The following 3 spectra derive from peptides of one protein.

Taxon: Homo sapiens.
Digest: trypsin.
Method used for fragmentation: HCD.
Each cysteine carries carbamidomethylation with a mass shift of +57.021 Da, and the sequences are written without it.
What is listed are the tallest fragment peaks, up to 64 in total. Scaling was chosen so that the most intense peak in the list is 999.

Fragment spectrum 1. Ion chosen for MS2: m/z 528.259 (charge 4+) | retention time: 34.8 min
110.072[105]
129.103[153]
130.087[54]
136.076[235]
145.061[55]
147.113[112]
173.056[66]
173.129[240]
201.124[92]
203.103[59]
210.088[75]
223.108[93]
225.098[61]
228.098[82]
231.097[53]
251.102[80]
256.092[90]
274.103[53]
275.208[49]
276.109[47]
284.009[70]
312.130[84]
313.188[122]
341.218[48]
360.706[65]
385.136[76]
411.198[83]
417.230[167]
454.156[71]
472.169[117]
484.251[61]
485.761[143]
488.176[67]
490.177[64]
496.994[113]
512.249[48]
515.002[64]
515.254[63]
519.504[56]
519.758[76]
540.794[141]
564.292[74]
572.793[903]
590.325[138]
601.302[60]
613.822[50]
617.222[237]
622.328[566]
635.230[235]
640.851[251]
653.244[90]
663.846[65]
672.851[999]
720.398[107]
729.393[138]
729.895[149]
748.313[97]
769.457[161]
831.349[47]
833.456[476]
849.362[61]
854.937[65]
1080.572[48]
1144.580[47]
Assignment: DGTESYLTVSSHPNSLM[Oxidation]KK, probability 0.99
Fragment matches:
mz,ion
110.072,imm. H
129.103,y1-H2O
130.087,y1-NH3
136.076,imm. Y
145.061,a2
147.113,y1
173.056,b2
173.129,internal TV-CO
201.124,internal TV
203.103,internal TE-CO
223.108,internal SY-CO
225.098,internal SH
231.097,internal TE
251.102,internal SY
256.092,b3-H2O
274.103,b3
275.208,y2
312.130,internal SSH
385.136,b4-H2O
411.198,internal VSSH
417.230,y7²⁺
472.169,b5-H2O
485.761,y8²⁺
490.177,b5
540.794,y10-CH4SO²⁺
572.793,y10²⁺
590.325,y11-CH4SO²⁺
622.328,y11²⁺
635.230,b6-H2O
640.851,y12-CH4SO²⁺
653.244,b6
663.846,y12-H2O²⁺
672.851,y12²⁺
729.393,y13²⁺
729.895,y13²⁺ 13C
748.313,b7-H2O
769.457,y7-CH4SO
833.456,y7
849.362,b8-H2O
1144.580,y10

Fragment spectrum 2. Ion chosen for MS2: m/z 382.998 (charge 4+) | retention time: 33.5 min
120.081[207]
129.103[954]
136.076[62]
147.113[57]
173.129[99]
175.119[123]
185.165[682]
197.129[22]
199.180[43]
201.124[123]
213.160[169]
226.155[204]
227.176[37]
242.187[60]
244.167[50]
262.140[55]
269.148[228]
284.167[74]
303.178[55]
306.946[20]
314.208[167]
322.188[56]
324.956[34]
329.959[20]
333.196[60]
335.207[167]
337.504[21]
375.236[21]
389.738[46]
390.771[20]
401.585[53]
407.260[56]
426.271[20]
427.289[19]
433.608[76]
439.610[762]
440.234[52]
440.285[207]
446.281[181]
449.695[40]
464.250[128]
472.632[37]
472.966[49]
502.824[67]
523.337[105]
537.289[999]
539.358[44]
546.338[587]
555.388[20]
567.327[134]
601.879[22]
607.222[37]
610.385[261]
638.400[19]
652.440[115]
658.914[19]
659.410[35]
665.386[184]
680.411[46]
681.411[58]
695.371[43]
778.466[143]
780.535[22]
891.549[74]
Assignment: IVPKSLLLKPHQR, probability 0.99
Fragment matches:
mz,ion
173.129,internal SL-CO
175.119,y1
185.165,a2
197.129,internal VP
199.180,internal LL-CO
201.124,internal SL
213.160,b2
226.155,internal PK
227.176,internal LL
242.187,internal LK
269.148,y4²⁺
303.178,y2
314.208,internal SLL
329.959,y11⁴⁺
333.196,y5²⁺
389.738,y6²⁺
407.260,y10³⁺
426.271,internal PKSL
427.289,internal SLLL
439.610,y11³⁺
440.234,y3
446.281,y7²⁺
472.632,y12³⁺
472.966,y12³⁺ 13C
502.824,y8²⁺
537.289,y4
539.358,internal PKSLL
546.338,y9²⁺
601.879,y10-NH3²⁺
610.385,y10²⁺
652.440,internal PKSLLL
658.914,y11²⁺
665.386,y5
778.466,y6
891.549,y7

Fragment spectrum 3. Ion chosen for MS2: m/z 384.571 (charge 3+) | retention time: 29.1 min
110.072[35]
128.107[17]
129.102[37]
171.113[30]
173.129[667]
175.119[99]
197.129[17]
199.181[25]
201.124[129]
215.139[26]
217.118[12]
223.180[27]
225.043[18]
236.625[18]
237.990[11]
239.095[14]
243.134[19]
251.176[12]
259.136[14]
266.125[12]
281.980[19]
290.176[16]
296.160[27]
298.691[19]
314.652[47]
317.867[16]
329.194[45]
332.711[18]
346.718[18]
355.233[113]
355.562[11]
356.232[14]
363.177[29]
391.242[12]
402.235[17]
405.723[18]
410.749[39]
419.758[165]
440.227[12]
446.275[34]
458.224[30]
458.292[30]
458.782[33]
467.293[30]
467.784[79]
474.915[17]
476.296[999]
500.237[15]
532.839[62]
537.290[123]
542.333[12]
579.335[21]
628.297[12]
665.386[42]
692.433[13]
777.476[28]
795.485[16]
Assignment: SLLELHKRR, probability 0.99
Fragment matches:
mz,ion
110.072,imm. H
173.129,a2
175.119,y1
201.124,b2
215.139,internal LE-CO
243.134,internal LE
290.176,y4-NH3²⁺
298.691,y4²⁺
317.867,y7³⁺
346.718,y5-NH3²⁺
355.233,y5²⁺
355.562,y8³⁺
410.749,y6-H2O²⁺
419.758,y6²⁺
467.293,y7-H2O²⁺
467.784,y7-NH3²⁺
476.296,y7²⁺
532.839,y8²⁺
692.433,y5-NH3

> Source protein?
Serine/threonine-protein kinase PLK1 (PLK1, P53350).

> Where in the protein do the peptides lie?
IVPKSLLLKPHQR (83-95), SLLELHKRR (137-145), DGTESYLTVSSHPNSLMKK (457-475).

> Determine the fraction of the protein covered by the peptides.
covered=41; length=603 residues; coverage=7%